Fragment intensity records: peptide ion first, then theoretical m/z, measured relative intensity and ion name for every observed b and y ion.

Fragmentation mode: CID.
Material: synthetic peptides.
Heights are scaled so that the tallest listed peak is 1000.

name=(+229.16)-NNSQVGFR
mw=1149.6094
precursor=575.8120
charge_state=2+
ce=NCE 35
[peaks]
> 175.119 230 [y1]
> 239.642 20 [y4²⁺]
> 303.672 20 [y5²⁺]
> 322.187 50 [y2]
> 344.213 280 [b1]
> 379.209 170 [y3]
> 458.256 280 [b2]
> 478.277 220 [y4]
> 545.288 420 [b3]
> 606.336 100 [y5]
> 673.347 1000 [b4]
> 693.368 310 [y6]
> 772.415 930 [b5]
> 807.411 370 [y7]
> 829.437 820 [b6]
> 976.505 610 [b7]
$$$$

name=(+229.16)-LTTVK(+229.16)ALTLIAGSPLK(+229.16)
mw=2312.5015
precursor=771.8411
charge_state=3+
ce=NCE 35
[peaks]
> 343.254 40 [b1]
> 376.276 130 [y1]
> 444.302 20 [b2]
> 489.360 30 [y2]
> 501.342 70 [b5²⁺]
> 536.860 210 [b6²⁺]
> 545.350 20 [b3]
> 586.413 540 [y3]
> 593.402 240 [b7²⁺]
> 621.405 10 [y10²⁺]
> 643.926 420 [b8²⁺]
> 644.418 330 [b4]
> 656.924 10 [y11²⁺]
> 673.445 180 [y4]
> 700.468 500 [b9²⁺]
> 730.466 580 [y5]
> 757.010 320 [b10²⁺]
> 792.529 1000 [b11²⁺]
> 801.503 480 [y6]
> 821.039 460 [b12²⁺]
> 835.553 20 [y12²⁺]
> 864.555 610 [b13²⁺]
> 885.087 10 [y13²⁺]
> 914.587 220 [y7]
> 935.611 30 [y14²⁺]
> 969.624 50 [b15²⁺]
> 986.135 110 [y15²⁺]
> 1001.676 10 [b5]
> 1027.671 90 [y8]
> 1072.713 10 [b6]
> 1128.719 90 [y9]
> 1185.797 20 [b7]
> 1241.803 20 [y10]
> 1286.845 10 [b8]
> 1312.840 10 [y11]
> 1399.929 10 [b9]
$$$$

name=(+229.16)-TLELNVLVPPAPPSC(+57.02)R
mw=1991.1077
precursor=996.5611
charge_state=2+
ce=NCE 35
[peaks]
> 331.218 10 [b1]
> 441.219 10 [y8²⁺]
> 444.302 160 [b2]
> 490.753 20 [y9²⁺]
> 573.345 70 [b3]
> 616.287 100 [y5]
> 653.850 30 [y12²⁺]
> 686.429 60 [b4]
> 710.392 10 [y13²⁺]
> 774.914 10 [y14²⁺]
> 784.377 60 [y7]
> 800.472 120 [b5]
> 831.456 30 [y15²⁺]
> 881.430 1000 [y8]
> 899.540 180 [b6]
> 980.498 70 [y9]
> 1012.624 240 [b7]
> 1093.582 110 [y10]
> 1111.692 660 [b8]
> 1192.651 40 [y11]
> 1208.745 10 [b9]
> 1305.798 10 [b10]
> 1306.694 40 [y12]
> 1376.835 30 [b11]
> 1419.778 40 [y13]
> 1548.820 380 [y14]
> 1661.904 50 [y15]
> 1818.003 50 [b15]
$$$$

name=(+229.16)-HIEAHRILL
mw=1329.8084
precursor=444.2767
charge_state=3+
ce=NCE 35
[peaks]
> 132.102 31 [y1]
> 240.660 46 [b2²⁺]
> 245.186 77 [y2]
> 305.182 446 [b3²⁺]
> 326.219 431 [y5²⁺]
> 340.700 277 [b4²⁺]
> 358.270 31 [y3]
> 361.737 1000 [y6²⁺]
> 367.229 554 [b1]
> 409.230 139 [b5²⁺]
> 426.259 231 [y7²⁺]
> 480.313 200 [b2]
> 482.801 262 [y8²⁺]
> 487.280 246 [b6²⁺]
> 514.371 185 [y4]
> 543.822 431 [b7²⁺]
> 600.364 631 [b8²⁺]
> 609.356 600 [b3]
> 651.430 246 [y5]
> 680.393 154 [b4]
> 722.467 323 [y6]
> 851.510 62 [y7]
$$$$

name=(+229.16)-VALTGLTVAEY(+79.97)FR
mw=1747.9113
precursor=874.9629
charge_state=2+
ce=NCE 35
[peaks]
> 322.187 30 [y2]
> 329.239 610 [b1]
> 400.276 710 [b2]
> 483.210 20 [y7²⁺]
> 513.360 790 [b3]
> 539.752 20 [y8²⁺]
> 565.217 480 [y3]
> 568.263 30 [y9²⁺]
> 614.407 540 [b4]
> 618.787 40 [y10²⁺]
> 671.429 480 [b5]
> 675.329 20 [y11²⁺]
> 694.260 190 [y4]
> 710.847 40 [y12²⁺]
> 765.297 1000 [y5]
> 784.513 820 [b6]
> 864.365 190 [y6]
> 885.561 360 [b7]
> 965.413 760 [y7]
> 984.629 320 [b8]
> 1055.666 450 [b9]
> 1078.497 250 [y8]
> 1135.518 850 [y9]
> 1184.709 420 [b10]
> 1236.566 850 [y10]
> 1349.650 330 [y11]
> 1420.687 700 [y12]
> 1427.739 110 [b11]
> 1574.807 210 [b12]
$$$$

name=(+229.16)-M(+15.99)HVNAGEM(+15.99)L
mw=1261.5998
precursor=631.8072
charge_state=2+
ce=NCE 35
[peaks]
> 279.137 99 [y2]
> 364.192 14 [b4²⁺]
> 377.206 14 [b1]
> 399.710 14 [b5²⁺]
> 428.221 42 [b6²⁺]
> 465.201 42 [y4]
> 492.742 324 [b7²⁺]
> 514.265 56 [b2]
> 536.238 85 [y5]
> 566.260 1000 [b8²⁺]
> 613.333 183 [b3]
> 650.281 70 [y6]
> 727.376 155 [b4]
> 749.350 28 [y7]
> 798.413 155 [b5]
> 855.434 56 [b6]
> 984.477 183 [b7]
$$$$

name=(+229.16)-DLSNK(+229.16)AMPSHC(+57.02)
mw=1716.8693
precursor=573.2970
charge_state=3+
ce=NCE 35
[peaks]
> 179.048 40 [y1]
> 316.107 100 [y2]
> 345.197 90 [b1]
> 403.139 30 [y3]
> 458.281 40 [b2]
> 500.192 280 [y4]
> 508.811 110 [b5²⁺]
> 530.267 100 [y7²⁺]
> 544.329 380 [b6²⁺]
> 545.313 220 [b3]
> 587.289 20 [y8²⁺]
> 609.849 1000 [b7²⁺]
> 631.233 80 [y5]
> 658.376 100 [b8²⁺]
> 659.356 60 [b4]
> 687.347 140 [y10²⁺]
> 702.270 460 [y6]
> 770.421 310 [b10²⁺]
$$$$

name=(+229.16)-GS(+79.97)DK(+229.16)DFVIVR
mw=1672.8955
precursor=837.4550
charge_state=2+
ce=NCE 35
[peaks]
> 274.187 30 [y2]
> 287.192 20 [b1]
> 317.208 20 [y5²⁺]
> 374.721 30 [y6²⁺]
> 387.271 90 [y3]
> 454.190 40 [b2]
> 486.340 10 [y4]
> 521.255 10 [b5²⁺]
> 553.350 410 [y7²⁺]
> 569.217 330 [b3]
> 594.789 40 [b6²⁺]
> 610.864 80 [y8²⁺]
> 633.408 1000 [y5]
> 644.323 10 [b7²⁺]
> 694.363 40 [y9²⁺]
> 700.865 100 [b8²⁺]
> 748.435 100 [y6]
> 750.399 90 [b9²⁺]
> 926.475 40 [b4]
> 1041.502 380 [b5]
> 1105.693 600 [y7]
> 1188.570 20 [b6]
> 1220.720 130 [y8]
> 1287.639 80 [b7]
> 1400.723 40 [b8]
> 1499.791 80 [b9]
$$$$

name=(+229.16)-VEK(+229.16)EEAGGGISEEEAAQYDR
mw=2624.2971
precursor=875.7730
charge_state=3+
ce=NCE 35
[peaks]
> 290.146 20 [y2]
> 329.239 30 [b1]
> 408.273 20 [b3²⁺]
> 453.209 60 [y3]
> 458.281 110 [b2]
> 472.794 170 [b4²⁺]
> 537.316 280 [b5²⁺]
> 572.834 130 [b6²⁺]
> 581.268 80 [y4]
> 599.255 20 [y10²⁺]
> 601.345 60 [b7²⁺]
> 629.856 170 [b8²⁺]
> 652.305 70 [y5]
> 655.797 20 [y11²⁺]
> 658.367 590 [b9²⁺]
> 684.307 30 [y12²⁺]
> 712.818 10 [y13²⁺]
> 714.909 570 [b10²⁺]
> 723.342 280 [y6]
> 741.329 50 [y14²⁺]
> 758.425 230 [b11²⁺]
> 776.847 110 [y15²⁺]
> 815.539 80 [b3]
> 822.946 1000 [b12²⁺]
> 841.369 90 [y16²⁺]
> 852.385 190 [y7]
> 887.467 210 [b13²⁺]
> 944.582 60 [b4]
> 951.988 420 [b14²⁺]
> 981.427 170 [y8]
> 987.507 320 [b15²⁺]
> 1023.026 150 [b16²⁺]
> 1073.624 90 [b5]
> 1084.519 160 [y18²⁺]
> 1110.470 140 [y9]
> 1144.661 40 [b6]
> 1149.040 110 [y19²⁺]
> 1168.587 40 [b18²⁺]
> 1197.502 340 [y10]
> 1201.683 40 [b7]
> 1226.100 240 [b19²⁺]
> 1258.704 30 [b8]
> 1310.586 30 [y11]
> 1315.726 30 [b9]
> 1367.607 30 [y12]
> 1424.629 50 [y13]
> 1428.810 40 [b10]
> 1481.650 60 [y14]
> 1552.687 90 [y15]
> 1681.730 30 [y16]
$$$$

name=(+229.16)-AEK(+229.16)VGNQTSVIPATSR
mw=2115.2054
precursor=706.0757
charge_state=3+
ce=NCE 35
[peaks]
> 262.151 11 [y2]
> 301.207 57 [b1]
> 363.199 11 [y3]
> 394.258 159 [b3²⁺]
> 430.250 170 [b2]
> 434.236 23 [y4]
> 443.792 182 [b4²⁺]
> 472.302 136 [b5²⁺]
> 529.324 352 [b6²⁺]
> 530.293 23 [y10²⁺]
> 531.289 705 [y5]
> 593.353 636 [b7²⁺]
> 615.826 11 [y12²⁺]
> 644.373 716 [y6]
> 665.360 80 [y13²⁺]
> 687.393 602 [b9²⁺]
> 736.927 1000 [b10²⁺]
> 743.441 182 [y7]
> 787.508 34 [b3]
> 793.469 807 [b11²⁺]
> 830.473 386 [y8]
> 841.996 23 [b12²⁺]
> 843.989 148 [y14²⁺]
> 877.514 57 [b13²⁺]
> 886.576 68 [b4]
> 908.510 205 [y15²⁺]
> 928.038 34 [b14²⁺]
> 931.521 307 [y9]
> 943.598 227 [b5]
> 971.554 341 [b15²⁺]
> 1057.641 34 [b6]
> 1059.579 91 [y10]
> 1173.622 57 [y11]
> 1230.644 114 [y12]
> 1329.712 34 [y13]
> 1472.847 11 [b10]
> 1585.931 34 [b11]
$$$$

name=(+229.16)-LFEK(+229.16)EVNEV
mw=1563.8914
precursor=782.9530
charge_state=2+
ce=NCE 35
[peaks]
> 343.254 80 [b1]
> 488.815 70 [b4²⁺]
> 490.323 50 [b2]
> 553.337 390 [b5²⁺]
> 589.283 70 [y5]
> 602.871 370 [b6²⁺]
> 611.829 30 [y8²⁺]
> 619.365 110 [b3]
> 659.892 470 [b7²⁺]
> 724.414 1000 [b8²⁺]
> 946.541 100 [y6]
> 976.623 30 [b4]
> 1075.583 50 [y7]
> 1105.666 40 [b5]
> 1204.734 40 [b6]
> 1222.652 140 [y8]
> 1318.777 10 [b7]
$$$$

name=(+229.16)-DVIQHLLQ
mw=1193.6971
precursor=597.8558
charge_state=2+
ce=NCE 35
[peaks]
> 260.160 40 [y2]
> 345.197 80 [b1]
> 373.245 10 [y3]
> 411.737 590 [b5²⁺]
> 444.266 10 [b2]
> 468.279 1000 [b6²⁺]
> 510.303 80 [y4]
> 524.821 830 [b7²⁺]
> 557.350 40 [b3]
> 685.408 150 [b4]
> 822.467 100 [b5]
> 850.515 60 [y7]
> 935.551 100 [b6]
> 1048.635 10 [b7]
$$$$

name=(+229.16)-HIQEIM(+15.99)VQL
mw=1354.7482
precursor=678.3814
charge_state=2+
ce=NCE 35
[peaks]
> 260.160 50 [y2]
> 359.229 40 [y3]
> 369.211 20 [b4²⁺]
> 425.753 30 [b5²⁺]
> 480.313 30 [b2]
> 499.271 580 [b6²⁺]
> 506.264 50 [y4]
> 548.805 210 [b7²⁺]
> 608.372 40 [b3]
> 612.834 1000 [b8²⁺]
> 619.348 10 [y5]
> 737.414 40 [b4]
> 850.498 170 [b5]
> 876.450 10 [y7]
> 997.534 140 [b6]
> 1096.602 200 [b7]
$$$$

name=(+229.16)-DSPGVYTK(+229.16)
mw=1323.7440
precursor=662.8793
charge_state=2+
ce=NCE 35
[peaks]
> 345.197 660 [b1]
> 376.276 210 [y1]
> 432.229 580 [b2]
> 447.268 20 [y6²⁺]
> 477.323 300 [y2]
> 490.784 10 [y7²⁺]
> 529.282 50 [b3]
> 586.303 370 [b4]
> 640.387 920 [y3]
> 685.372 360 [b5]
> 739.455 170 [y4]
> 796.477 140 [y5]
> 848.435 160 [b6]
> 893.529 1000 [y6]
> 949.483 80 [b7]
> 980.561 490 [y7]
$$$$